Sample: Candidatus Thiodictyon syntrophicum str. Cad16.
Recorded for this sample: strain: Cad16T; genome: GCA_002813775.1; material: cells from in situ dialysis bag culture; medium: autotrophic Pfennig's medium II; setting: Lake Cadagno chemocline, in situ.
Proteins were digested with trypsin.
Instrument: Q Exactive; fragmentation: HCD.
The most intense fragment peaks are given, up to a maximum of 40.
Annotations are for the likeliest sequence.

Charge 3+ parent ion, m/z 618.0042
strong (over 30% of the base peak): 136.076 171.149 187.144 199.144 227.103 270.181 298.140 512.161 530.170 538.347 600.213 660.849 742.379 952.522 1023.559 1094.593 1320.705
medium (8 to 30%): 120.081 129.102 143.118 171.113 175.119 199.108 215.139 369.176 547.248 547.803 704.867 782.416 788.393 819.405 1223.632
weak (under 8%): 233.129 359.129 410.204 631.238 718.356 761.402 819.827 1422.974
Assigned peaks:
y12^2: 660.849
a2: 171.149
y8: 952.522
b3: 270.181
Imm-Y: 136.076
b2: 199.144
y9: 1023.559
y4: 538.347
y13^2: 742.379
y10: 1094.593
int(PE): 227.103
int(PEA): 298.140
y10^2: 547.803
int(VA-28): 143.118
int(PE-28): 199.108
y1: 175.119
y11: 1223.632
y6: 782.416
int(VA): 171.113
int(PEAA): 369.176
Top candidate: VVAVYPEAAGLEDHLIR 0.99
PTMs: none | Chemical formula: C84H134N22O25 | Precursor mass error: +0.9 ppm | Intensity explained: 70% | Protein: non-specific serine/threonine protein kinase (THSYN_14105, A0A2K8U8T5) | Protein positions: 340-356 | Protein's organism: Candidatus Thiodictyon | Residues the ladder does not order: G10-L11, E12-D13, H14-I16